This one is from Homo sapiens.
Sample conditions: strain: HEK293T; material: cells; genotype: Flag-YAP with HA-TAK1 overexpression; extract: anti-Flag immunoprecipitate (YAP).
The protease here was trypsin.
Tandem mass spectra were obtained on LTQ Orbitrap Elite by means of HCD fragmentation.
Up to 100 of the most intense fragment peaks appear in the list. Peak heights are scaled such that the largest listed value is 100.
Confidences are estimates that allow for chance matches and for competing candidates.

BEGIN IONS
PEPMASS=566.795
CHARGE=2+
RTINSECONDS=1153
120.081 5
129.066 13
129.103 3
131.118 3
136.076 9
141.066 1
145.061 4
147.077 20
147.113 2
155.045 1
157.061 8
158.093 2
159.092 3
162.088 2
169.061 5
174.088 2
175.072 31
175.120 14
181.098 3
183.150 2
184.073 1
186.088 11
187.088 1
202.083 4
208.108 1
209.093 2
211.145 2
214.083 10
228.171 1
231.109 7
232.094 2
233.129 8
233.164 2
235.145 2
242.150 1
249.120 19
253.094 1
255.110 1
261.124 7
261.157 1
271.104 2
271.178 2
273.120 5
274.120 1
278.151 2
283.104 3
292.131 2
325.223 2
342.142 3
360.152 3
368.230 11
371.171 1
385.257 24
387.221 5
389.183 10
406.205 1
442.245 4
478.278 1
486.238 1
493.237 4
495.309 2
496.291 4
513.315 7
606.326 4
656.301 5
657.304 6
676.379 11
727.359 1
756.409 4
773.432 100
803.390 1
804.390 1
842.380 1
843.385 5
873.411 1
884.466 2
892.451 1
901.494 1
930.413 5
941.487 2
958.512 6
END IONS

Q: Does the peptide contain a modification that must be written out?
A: No modifications to list.

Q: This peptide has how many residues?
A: 10 residues.

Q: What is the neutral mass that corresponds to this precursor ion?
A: A neutral mass of 1131.575 Da follows from (m/z − 1.00728) × 2.

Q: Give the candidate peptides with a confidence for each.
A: SSGQPYQPLR
Assignment confidence: 0.99

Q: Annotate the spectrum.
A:
y6+	773.432
b2+	175.072
y3+	385.257
a2+	147.077
y1+	175.120
y5+	676.379
int GQ	186.088
y3-NH3+	368.230
int QPY	389.183
b3-H2O+	214.083
Y immonium	136.076
b2-H2O+	157.061
int PY-CO	233.129
int PY	261.124
y4+	513.315
y8+	958.512
y6++	387.221
int SGQ	273.120
y6-NH3+	756.409
int SG	145.061
y4-NH3+	496.291
b4-H2O+	342.142
b4+	360.152
y1-NH3+	158.093
int PL	211.145
int YQ	292.131
y8-NH3+	941.487
y7-NH3+	884.466
int PL-CO	183.150
b3+	232.094
y4-H2O+	495.309
y2-NH3+	271.178
y7+	901.494
int SGQ-H2O	255.110
int PYQP	486.238

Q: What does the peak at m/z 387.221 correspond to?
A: For m/z 387.221, the assignment is y6++: the last 6 residues (PYQPLR), charge 2+.